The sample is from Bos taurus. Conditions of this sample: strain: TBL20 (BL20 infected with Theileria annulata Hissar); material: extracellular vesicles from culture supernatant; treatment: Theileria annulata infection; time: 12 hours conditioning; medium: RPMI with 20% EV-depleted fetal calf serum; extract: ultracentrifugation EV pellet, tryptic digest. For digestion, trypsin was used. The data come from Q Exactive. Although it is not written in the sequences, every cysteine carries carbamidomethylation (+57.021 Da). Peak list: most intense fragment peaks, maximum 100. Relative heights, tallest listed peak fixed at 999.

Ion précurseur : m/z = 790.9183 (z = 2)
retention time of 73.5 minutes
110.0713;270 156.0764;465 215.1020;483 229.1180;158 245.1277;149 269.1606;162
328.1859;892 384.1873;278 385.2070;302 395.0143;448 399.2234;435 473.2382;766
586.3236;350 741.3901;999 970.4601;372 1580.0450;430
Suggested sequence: VDIVAINDPFIDLH - secure
Mods: none
Precursor mass error: -1.6 ppm
Share of listed intensity explained: 83%
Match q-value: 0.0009
Precursor neutral mass: 1579.822 Da
Residues the ladder does not order: V1-D2, V4-I6, N7-D8, P9-I11
What each peak is: imm H at 110.07 | y1+ at 156.08 | b2+ at 215.10 | DI internal at 229.12 | PF internal at 245.13 | y2+ at 269.16 | b3+ at 328.19 | y3+ at 384.19 | DIVA internal at 399.22 | DPFI internal at 473.24 | PFIDL internal at 586.32 | y6+ at 741.39 | y8+ at 970.46